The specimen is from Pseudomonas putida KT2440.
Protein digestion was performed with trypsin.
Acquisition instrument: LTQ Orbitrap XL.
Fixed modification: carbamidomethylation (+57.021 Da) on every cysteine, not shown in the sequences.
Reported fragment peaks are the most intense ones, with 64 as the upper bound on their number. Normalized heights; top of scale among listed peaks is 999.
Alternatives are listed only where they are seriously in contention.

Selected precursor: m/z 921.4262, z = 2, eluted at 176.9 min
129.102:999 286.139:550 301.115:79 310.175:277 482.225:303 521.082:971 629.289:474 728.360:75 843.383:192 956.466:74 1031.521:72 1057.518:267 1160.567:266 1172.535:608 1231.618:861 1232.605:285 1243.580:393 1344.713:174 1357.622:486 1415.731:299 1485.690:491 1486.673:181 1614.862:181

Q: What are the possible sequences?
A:
  GDIAGANADTLDVFGDYK (90%)

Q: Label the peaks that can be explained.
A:
129.102: y1-H2O
286.139: b3
301.115: internal NAD
310.175: y2
482.225: y4
629.289: y5
728.360: y6
843.383: y7
956.466: y8
1057.518: y9
1172.535: y10
1243.580: y11
1357.622: y12
1485.690: y14

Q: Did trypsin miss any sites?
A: Missed sites: 0.

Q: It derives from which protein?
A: LPS-assembly protein LptD (lptD, A0A140FVZ0), residues 591 to 608.

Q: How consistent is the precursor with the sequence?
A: Taking 921.4312 as the calculated m/z, the error equals -5.5 ppm.

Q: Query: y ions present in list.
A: y2, y4, y5, y6, y7, y8, y9, y10, y11, y12 and y14.